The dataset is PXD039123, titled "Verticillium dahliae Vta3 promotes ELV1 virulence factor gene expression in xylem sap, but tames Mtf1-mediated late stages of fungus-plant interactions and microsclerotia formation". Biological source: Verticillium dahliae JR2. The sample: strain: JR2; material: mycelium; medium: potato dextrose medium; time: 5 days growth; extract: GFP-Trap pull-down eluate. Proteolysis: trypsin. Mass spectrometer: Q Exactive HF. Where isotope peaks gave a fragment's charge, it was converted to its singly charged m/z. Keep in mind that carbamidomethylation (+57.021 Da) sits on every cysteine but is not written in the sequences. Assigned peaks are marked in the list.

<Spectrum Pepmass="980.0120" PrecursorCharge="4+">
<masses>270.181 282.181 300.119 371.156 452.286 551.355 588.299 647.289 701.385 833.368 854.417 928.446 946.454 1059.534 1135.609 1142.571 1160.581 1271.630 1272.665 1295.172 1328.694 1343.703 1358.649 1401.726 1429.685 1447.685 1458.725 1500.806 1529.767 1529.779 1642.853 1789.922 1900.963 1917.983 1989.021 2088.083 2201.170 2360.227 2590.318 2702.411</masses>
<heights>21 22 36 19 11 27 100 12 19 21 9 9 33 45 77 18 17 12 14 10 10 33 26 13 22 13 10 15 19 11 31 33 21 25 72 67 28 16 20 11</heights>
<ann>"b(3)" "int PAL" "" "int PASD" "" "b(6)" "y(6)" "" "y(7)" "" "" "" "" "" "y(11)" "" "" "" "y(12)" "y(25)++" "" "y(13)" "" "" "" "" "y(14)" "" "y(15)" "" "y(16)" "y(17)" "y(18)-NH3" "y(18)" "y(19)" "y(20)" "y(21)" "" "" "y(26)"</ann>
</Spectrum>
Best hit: GLVPALSYN(deam)GEIITESAIVAQFLADAHPSHLLPASDAK, 0.80
Precursor neutral mass: 3916.019 Da